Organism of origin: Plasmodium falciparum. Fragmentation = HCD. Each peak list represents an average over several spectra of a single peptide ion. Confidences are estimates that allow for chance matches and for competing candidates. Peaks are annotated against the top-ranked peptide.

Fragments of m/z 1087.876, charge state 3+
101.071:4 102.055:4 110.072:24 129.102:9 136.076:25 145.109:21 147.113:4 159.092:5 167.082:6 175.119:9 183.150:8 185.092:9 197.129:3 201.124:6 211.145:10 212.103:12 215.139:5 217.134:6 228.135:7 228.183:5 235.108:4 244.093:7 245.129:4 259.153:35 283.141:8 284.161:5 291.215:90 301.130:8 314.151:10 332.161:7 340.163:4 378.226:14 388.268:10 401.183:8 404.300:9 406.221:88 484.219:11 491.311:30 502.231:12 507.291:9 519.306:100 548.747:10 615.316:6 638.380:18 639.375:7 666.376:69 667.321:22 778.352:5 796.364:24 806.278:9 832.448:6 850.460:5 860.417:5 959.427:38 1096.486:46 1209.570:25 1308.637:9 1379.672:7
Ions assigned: b3 519.306 | y1 291.215 | b2 406.221 | b4 666.376 | y7 1096.486 | y6 959.427 | b1 259.153 | a3 491.311 | y8 1209.570 | imm. Y 136.076 | imm. H 110.072 | y5 796.364 | y4 667.321 | cleaved tag 145.109 | a4 638.380 | a2 378.226 | internal-PN 212.103 | internal-FPS-H2O 314.151 | y7^2+ 548.747 | y9 1308.637 | y3 507.291 | internal-PS 185.092 | internal-PNA 283.141 | internal-HY 301.130 | a4 isotope 639.375 | y10 1379.672 | internal-FPS 332.161 | b6-H2O 832.448 | internal-IS 201.124 | internal-FP-CO 217.134 | internal-PS-H2O 167.082 | y5-H2O 778.352 | b6 850.460 | internal-TI 215.139 | internal-SF 235.108 | internal-FP 245.129 | internal-GPNA 340.163 | imm. E 102.055 | internal-TI-H2O 197.129
Shortlist: {"(itraq4)-NFIFPSFSTISASGPNAAVIHYEC(cam)TDK(itraq4)": 0.99}
Modified residues: an iTRAQ 4-plex tag on the N-terminus, carbamidomethylation on C24 and an iTRAQ 4-plex tag on K27
Chemical formula: C142[13C]6H221N35[15N]2O44S
Calculated mass: 3260.6056 Da
Share of listed intensity explained: 85%
Bond coverage: 14 of 26
From protein: Aminopeptidase P (APP, A0A144A2H0)
Residues: 531-557